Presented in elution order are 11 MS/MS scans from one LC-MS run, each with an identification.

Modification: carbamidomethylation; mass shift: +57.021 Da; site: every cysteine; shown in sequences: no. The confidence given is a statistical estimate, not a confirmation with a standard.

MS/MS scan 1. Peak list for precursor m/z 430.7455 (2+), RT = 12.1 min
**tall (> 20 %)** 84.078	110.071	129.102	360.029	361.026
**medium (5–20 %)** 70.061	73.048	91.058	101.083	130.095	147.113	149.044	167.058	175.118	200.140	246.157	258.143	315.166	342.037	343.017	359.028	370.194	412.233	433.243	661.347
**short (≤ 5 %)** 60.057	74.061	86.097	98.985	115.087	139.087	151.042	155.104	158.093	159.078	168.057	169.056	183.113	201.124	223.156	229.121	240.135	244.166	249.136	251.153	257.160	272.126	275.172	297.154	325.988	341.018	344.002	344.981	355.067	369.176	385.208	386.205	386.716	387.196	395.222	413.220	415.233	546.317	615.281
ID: AKDLGTQK
Chance of being right: 90%
Alternatives: nothing close
Intensity explained: 36%
Precursor neutral mass: 859.476 Da
Fragment assignments:
147.113,y1 +K
275.172,y2 +Q
433.243,y4 +GT
546.317,y5 +L
661.347,y6 +D
395.222,y7++ +K
200.140,b2 +AK
315.166,b3 +D
129.102,y1-H2O
257.160,y2-H2O
258.143,y2-NH3
415.233,y4-H2O
386.716,y7-NH3++
183.113,b2-NH3
297.154,b3-H2O
74.061,imm. T
86.097,imm. L/I

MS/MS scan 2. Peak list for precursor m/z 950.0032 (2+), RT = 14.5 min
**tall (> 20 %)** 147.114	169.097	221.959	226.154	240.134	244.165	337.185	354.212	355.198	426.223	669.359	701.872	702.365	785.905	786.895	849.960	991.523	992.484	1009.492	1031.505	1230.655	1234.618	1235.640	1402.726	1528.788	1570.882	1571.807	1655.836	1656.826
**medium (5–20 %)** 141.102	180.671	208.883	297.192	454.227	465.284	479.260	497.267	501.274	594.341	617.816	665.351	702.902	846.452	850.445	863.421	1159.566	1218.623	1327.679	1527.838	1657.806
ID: AEKPAPAPKPENPAEQPK
Chance of being right: 99%
Alternatives: nothing close
Intensity explained: 65%
Precursor neutral mass: 1897.992 Da
Fragment assignments:
147.114,y1 +K
244.165,y2 +P
501.274,y4 +EQ
669.359,y6 +PA
1009.492,y9 +PEN
1234.618,y11 +PK
617.816,y11++
1402.726,y13 +PA
701.872,y13++
785.905,y15++ +PA
849.960,y16++ +K
497.267,b5
665.351,b7 +PA
1230.655,b12
1327.679,b13 +P
1655.836,b16 +AEQ
226.154,y2-H2O
354.212,y3-H2O
355.198,y3-NH3
992.484,y9-NH3
479.260,b5-H2O
141.102,PA-CO internal
169.097,PA internal
240.134,APA internal
297.192,KPA internal
337.185,PAPA internal
1656.826,b16 isotope

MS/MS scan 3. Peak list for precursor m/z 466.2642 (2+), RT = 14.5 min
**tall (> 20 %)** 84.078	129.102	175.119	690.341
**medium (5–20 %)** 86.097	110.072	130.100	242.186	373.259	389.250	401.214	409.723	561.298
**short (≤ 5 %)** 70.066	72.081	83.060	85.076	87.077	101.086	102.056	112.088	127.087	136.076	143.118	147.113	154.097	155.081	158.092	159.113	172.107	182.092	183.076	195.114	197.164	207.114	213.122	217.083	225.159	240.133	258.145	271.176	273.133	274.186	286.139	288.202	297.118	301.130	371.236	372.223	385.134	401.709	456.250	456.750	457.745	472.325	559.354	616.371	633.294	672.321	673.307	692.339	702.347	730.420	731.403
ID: LKEGDTLR
Chance of being right: 99%
Alternatives: nothing close
Intensity explained: 33%
Precursor neutral mass: 930.514 Da
Fragment assignments:
175.119,y1 +R
288.202,y2 +L
389.250,y3 +T
561.298,y5 +GD
690.341,y6 +E
409.723,y7++ +K
242.186,b2 +LK
158.092,y1-NH3
271.176,y2-NH3
372.223,y3-NH3
673.307,y6-NH3
225.159,b2-NH3
457.745,precursor-NH3++
86.097,imm. L/I
102.056,imm. E
112.088,imm. R-NH3

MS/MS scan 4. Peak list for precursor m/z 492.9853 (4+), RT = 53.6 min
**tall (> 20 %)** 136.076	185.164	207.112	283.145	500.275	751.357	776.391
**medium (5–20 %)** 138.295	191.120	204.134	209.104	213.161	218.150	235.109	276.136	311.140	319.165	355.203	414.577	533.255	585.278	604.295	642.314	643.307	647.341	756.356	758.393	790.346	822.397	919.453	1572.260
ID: YFFNNREEQVGTEHAK
Chance of being right: 90%
Alternatives: nothing close
Intensity explained: 37%
Precursor neutral mass: 1967.912 Da
Fragment assignments:
218.150,y2 +AK
355.203,y3 +H
642.314,y6 +GTE
756.356,y13++
311.140,b2 +YF
283.145,a2
136.076,imm. Y

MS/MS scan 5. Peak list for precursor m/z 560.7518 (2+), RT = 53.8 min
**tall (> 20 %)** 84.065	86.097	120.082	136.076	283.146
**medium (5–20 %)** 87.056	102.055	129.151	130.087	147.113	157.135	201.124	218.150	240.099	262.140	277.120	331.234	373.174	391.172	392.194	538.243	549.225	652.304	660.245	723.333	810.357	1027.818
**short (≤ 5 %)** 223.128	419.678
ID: FYSANFEDK
Chance of being right: 99%
Alternatives: nothing close
Intensity explained: 72%
Precursor neutral mass: 1119.489 Da
Fragment assignments:
147.113,y1 +K
262.140,y2 +D
538.243,y4 +FE
652.304,y5 +N
723.333,y6 +A
810.357,y7 +S
130.087,y1-NH3
373.174,y3-H2O
283.146,a2
277.120,FE internal
87.056,imm. N
102.055,imm. E
120.082,imm. F
136.076,imm. Y

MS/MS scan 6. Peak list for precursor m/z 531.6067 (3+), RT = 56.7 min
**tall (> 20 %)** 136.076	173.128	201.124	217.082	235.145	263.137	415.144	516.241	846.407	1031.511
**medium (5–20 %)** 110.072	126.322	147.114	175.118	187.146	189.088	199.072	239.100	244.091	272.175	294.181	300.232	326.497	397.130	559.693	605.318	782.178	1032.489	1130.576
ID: SIYVVGQEQSAHFK
Chance of being right: 90%
Alternatives: nothing close
Intensity explained: 58%
Precursor neutral mass: 1591.798 Da
Fragment assignments:
147.114,y1 +K
294.181,y2 +F
846.407,y7
1031.511,y9 +GQ
516.241,y9++
1130.576,y10 +V
201.124,b2 +SI
173.128,a2
235.145,YV-CO internal
263.137,YV internal
110.072,imm. H
136.076,imm. Y

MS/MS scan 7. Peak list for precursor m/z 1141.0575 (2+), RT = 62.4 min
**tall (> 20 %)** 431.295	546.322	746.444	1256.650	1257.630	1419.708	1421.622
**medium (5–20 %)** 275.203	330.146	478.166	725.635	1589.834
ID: ITDNM(+15.99)TGIYPSYYTVDGVKK
Chance of being right: 90%
Alternatives: nothing close
Intensity explained: 66%
Precursor neutral mass: 2280.100 Da
Fragment assignments:
275.203,y2 +KK
431.295,y4 +GV
546.322,y5 +D
746.444,y7 +TV
1256.650,y11
1419.708,y12 +Y
1589.834,y14 +GI

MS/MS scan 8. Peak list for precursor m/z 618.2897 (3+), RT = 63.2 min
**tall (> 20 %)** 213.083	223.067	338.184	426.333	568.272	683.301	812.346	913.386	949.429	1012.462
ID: NDGDQVLVVTEDETYR
Chance of being right: 90%
Alternatives: nothing close
Intensity explained: 69%
Precursor neutral mass: 1851.847 Da
Fragment assignments:
338.184,y2 +YR
568.272,y4 +ET
683.301,y5 +D
812.346,y6 +E
913.386,y7 +T
1012.462,y8 +V

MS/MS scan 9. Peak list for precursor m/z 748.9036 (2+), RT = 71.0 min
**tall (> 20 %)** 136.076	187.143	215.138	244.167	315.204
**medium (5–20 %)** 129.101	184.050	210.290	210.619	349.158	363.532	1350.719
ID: TLETYGYQLIAPK
Chance of being right: 90%
Alternatives: nothing close
Intensity explained: 77%
Precursor neutral mass: 1495.793 Da
Fragment assignments:
244.167,y2 +PK
315.204,y3 +A
215.138,b2 +TL
1350.719,b12
129.101,y1-H2O
187.143,a2
136.076,imm. Y

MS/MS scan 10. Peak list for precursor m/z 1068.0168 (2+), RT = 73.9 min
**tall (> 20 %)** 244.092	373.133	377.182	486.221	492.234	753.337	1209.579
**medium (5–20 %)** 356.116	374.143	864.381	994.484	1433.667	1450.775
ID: DQEIAQLQSQIQNFDTEK
Chance of being right: 90%
Alternatives: nothing close
Intensity explained: 86%
Precursor neutral mass: 2134.019 Da
Fragment assignments:
492.234,y4
753.337,y6 +NF
994.484,y8 +IQ
1209.579,y10 +SQ
244.092,b2 +DQ
373.133,b3 +E
486.221,b4 +I
864.381,y7-NH3
1433.667,y12-NH3
356.116,b3-NH3

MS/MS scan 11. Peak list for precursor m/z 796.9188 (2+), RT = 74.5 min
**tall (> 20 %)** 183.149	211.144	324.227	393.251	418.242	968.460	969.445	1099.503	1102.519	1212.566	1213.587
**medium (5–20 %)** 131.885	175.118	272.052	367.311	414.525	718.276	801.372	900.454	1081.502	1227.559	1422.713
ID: AVPIIMGCYGIGVSR
Chance of being right: 90%
Alternatives: nothing close
Intensity explained: 68%
Precursor neutral mass: 1591.823 Da
Fragment assignments:
175.118,y1 +R
418.242,y4 +GVS
968.460,y9
1099.503,y10 +M
1212.566,y11 +I
1422.713,y13 +PI
1081.502,y10-H2O
183.149,PI-CO internal
211.144,PI internal
324.227,PII internal

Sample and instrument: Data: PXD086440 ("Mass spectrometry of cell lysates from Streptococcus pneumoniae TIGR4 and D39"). The study's record names Streptococcus pneumoniae TIGR4 and Streptococcus pneumoniae D39. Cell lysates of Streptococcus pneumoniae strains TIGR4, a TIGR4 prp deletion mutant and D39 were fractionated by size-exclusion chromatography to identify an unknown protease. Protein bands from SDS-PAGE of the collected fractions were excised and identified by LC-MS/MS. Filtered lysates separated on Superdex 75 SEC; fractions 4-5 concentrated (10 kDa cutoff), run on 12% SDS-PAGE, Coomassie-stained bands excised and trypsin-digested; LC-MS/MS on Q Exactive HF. Recorded for this sample: strain: TIGR4; genotype: wild type; material: cell lysate; extract: size-exclusion fractions 4-5, >10 kDa, SDS-PAGE band. Protease: trypsin. What were the spectra measured on? Q Exactive HF.